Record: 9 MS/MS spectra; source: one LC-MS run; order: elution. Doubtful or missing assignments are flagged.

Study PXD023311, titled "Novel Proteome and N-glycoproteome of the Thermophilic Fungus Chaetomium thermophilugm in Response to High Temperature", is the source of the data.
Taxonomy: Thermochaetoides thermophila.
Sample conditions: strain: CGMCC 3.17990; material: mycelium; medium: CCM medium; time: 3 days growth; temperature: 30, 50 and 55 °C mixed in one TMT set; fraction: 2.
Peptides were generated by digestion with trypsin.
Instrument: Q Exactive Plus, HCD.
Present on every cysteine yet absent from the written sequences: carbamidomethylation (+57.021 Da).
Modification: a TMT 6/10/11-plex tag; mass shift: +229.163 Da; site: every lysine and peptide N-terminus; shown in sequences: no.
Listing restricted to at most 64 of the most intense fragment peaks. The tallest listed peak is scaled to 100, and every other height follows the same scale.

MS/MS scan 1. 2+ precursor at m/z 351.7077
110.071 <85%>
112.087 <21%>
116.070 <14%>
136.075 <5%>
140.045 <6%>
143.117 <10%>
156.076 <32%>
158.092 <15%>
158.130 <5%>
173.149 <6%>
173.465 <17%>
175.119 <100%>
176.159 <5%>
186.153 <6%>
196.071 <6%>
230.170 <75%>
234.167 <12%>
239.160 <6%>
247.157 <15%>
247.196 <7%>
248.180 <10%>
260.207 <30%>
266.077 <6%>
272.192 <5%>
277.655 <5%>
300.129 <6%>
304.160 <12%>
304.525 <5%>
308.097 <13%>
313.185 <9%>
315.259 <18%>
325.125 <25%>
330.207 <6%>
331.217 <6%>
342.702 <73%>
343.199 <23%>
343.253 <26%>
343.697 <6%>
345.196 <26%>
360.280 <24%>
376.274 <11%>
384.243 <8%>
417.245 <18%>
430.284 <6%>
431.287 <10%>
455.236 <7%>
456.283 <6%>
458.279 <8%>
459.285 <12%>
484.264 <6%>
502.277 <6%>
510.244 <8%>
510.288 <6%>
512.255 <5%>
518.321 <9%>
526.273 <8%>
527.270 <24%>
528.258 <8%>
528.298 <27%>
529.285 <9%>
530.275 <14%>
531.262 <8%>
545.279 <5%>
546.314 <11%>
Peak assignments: none made
Rank 1: no confident match
Measured neutral mass: 701.401 Da

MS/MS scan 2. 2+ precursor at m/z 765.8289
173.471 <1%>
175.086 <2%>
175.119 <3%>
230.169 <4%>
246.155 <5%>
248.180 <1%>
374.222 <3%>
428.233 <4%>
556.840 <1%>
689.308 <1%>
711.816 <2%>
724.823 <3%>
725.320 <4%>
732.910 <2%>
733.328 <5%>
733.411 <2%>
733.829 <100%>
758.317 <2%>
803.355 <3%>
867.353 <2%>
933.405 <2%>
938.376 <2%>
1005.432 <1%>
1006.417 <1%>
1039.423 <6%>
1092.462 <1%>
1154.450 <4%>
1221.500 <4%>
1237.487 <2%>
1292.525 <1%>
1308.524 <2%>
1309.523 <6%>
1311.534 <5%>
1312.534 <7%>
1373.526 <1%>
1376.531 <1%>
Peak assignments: none made
Rank 1: not identified
Measured neutral mass: 1529.643 Da

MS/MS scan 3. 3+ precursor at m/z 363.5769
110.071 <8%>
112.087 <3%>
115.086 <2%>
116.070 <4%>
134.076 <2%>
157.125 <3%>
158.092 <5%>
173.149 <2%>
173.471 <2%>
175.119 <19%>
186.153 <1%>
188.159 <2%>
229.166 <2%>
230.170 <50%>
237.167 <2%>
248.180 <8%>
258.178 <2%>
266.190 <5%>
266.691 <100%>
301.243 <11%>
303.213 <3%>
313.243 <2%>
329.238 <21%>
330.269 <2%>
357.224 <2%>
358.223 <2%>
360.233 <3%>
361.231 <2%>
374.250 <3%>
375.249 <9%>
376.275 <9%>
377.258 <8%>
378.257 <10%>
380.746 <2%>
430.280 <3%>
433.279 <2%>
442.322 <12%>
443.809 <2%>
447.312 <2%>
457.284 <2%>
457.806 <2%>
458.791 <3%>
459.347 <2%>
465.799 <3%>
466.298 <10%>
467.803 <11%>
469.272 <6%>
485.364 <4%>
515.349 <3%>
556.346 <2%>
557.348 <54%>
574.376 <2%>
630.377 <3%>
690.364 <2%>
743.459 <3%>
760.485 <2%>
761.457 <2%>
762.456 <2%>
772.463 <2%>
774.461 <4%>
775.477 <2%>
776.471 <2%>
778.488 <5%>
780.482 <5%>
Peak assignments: none made
Rank 1: no confident match
Measured neutral mass: 1087.709 Da

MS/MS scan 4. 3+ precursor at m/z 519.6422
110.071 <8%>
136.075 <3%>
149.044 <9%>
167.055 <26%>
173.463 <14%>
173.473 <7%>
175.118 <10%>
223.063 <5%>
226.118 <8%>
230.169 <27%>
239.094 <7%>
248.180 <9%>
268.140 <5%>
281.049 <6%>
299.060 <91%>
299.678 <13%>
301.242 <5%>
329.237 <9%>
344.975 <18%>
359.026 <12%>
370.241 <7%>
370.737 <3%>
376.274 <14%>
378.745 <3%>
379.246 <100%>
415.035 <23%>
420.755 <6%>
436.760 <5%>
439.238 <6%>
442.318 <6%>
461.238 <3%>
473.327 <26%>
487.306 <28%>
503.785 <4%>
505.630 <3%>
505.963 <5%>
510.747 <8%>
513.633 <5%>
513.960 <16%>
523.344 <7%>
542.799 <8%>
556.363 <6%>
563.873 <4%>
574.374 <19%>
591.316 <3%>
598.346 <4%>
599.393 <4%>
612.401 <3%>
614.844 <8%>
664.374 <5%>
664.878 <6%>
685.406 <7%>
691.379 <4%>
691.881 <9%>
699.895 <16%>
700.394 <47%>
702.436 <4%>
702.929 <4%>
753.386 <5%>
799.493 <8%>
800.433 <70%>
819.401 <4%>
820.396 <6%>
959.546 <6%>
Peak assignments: 379.246 y4²⁺; 800.433 b5; 230.169 intact tag; 473.327 y2; 376.274 y1; 542.799 b7²⁺; 685.406 b4; 513.633 parent-H2O³⁺; 436.760 y5²⁺; 612.401 y3-NH3; 370.737 y4-NH3²⁺
Rank 1: EQVVDQRPK
Match confidence: 30%
Measured neutral mass: 1555.905 Da

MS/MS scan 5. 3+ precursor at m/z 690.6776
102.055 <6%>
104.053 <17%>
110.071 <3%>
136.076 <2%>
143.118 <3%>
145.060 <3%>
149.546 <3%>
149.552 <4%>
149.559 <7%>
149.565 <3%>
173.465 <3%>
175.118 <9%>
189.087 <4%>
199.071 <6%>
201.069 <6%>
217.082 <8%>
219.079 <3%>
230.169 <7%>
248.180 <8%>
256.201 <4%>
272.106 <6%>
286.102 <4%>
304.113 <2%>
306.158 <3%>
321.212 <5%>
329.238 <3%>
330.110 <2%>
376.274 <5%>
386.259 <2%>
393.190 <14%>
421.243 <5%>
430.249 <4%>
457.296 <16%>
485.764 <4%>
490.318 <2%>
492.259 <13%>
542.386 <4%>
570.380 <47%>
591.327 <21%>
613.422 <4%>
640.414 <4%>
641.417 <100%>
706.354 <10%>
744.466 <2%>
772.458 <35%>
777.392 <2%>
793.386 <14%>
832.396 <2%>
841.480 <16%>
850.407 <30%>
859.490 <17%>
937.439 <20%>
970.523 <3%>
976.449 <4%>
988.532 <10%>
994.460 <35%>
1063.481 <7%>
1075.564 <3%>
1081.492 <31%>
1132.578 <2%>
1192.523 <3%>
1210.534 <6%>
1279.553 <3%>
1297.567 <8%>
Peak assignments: none made
Rank 1: no peptide assigned
Measured neutral mass: 2069.011 Da
Some peaks fit a peptide that may have been co-isolated: VGALAMSESGSGSDVVSMR (3+), giving 175.118 y1; 306.158 y2; 386.259 b2; 393.190 y3; 457.296 b3; 492.259 y4; 570.380 b4; 591.327 y5; 641.417 b5; 706.354 y6; 772.458 b6; 793.386 y7; 850.407 y8; 859.490 b7; 937.439 y9; 988.532 b8; 994.460 y10; 1075.564 b9; 1081.492 y11; 1210.534 y12; 1297.567 y13

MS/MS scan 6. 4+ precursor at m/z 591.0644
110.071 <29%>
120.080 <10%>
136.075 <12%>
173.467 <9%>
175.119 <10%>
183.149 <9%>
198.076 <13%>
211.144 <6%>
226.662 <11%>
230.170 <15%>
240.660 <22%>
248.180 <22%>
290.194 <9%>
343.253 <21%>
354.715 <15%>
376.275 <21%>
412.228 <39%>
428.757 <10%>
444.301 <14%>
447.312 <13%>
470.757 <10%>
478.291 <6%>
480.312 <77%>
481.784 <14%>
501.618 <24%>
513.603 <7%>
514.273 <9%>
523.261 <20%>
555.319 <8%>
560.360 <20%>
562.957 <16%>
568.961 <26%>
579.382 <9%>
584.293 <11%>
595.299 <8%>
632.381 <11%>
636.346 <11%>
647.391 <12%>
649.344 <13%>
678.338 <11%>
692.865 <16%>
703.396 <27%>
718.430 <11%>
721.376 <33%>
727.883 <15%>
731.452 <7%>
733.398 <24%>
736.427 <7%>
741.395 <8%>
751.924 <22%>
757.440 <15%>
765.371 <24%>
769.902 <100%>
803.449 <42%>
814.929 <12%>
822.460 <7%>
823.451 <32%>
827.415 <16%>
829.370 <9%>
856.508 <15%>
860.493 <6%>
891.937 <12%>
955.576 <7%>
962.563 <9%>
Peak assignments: none made
Rank 1: no confident match
Measured neutral mass: 2360.228 Da

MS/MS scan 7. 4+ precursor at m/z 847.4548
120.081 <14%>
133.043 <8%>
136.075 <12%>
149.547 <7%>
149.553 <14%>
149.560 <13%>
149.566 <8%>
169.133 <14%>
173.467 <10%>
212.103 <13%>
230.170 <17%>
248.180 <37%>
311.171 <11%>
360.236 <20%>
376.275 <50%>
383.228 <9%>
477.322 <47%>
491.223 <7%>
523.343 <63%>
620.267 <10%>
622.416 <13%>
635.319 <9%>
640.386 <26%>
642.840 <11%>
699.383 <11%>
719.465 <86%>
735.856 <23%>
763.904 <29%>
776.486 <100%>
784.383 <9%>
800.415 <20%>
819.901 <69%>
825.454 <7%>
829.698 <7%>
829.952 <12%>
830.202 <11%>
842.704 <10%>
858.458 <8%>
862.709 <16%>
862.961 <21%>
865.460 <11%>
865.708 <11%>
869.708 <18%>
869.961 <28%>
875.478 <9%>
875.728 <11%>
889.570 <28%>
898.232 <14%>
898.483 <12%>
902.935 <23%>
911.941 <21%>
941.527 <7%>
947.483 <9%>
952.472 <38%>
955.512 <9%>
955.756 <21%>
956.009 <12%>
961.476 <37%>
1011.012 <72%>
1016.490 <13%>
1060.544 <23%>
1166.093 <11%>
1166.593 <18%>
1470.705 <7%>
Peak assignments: none made
Rank 1: unknown
Measured neutral mass: 3385.790 Da

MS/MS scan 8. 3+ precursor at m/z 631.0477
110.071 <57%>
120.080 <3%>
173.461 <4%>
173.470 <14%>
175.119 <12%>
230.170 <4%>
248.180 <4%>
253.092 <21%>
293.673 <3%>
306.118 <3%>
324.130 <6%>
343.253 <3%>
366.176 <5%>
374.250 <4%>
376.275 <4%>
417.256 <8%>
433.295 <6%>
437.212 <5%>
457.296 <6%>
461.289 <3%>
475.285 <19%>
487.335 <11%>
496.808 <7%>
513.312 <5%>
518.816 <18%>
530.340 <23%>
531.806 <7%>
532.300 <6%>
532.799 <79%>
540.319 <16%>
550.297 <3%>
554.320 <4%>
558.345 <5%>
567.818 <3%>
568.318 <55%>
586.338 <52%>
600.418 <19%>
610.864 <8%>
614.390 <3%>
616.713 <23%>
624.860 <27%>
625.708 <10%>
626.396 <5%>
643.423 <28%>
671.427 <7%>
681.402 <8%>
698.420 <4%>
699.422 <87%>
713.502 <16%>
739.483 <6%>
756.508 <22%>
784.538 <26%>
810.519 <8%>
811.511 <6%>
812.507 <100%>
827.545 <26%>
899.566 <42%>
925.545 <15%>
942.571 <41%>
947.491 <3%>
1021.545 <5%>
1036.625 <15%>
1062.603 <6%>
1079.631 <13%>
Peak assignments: none made
Rank 1: no peptide assigned
Measured neutral mass: 1890.121 Da

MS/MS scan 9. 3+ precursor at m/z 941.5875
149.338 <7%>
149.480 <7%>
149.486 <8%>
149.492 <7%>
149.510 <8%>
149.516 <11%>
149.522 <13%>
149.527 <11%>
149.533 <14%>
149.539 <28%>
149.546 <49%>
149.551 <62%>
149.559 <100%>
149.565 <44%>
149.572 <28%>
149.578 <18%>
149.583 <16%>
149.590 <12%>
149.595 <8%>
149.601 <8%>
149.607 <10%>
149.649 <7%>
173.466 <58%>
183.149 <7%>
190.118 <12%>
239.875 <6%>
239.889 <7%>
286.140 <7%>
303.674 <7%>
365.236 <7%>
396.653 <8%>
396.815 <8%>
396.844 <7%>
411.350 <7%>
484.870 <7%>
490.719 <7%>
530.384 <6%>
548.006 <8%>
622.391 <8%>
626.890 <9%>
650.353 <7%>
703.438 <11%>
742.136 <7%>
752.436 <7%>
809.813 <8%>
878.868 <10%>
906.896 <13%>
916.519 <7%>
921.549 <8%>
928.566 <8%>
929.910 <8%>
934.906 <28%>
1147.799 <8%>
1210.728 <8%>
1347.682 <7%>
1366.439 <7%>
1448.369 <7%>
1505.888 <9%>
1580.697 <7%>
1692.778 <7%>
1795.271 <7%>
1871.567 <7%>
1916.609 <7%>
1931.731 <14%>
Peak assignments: none made
Rank 1: not identified
Measured neutral mass: 2821.741 Da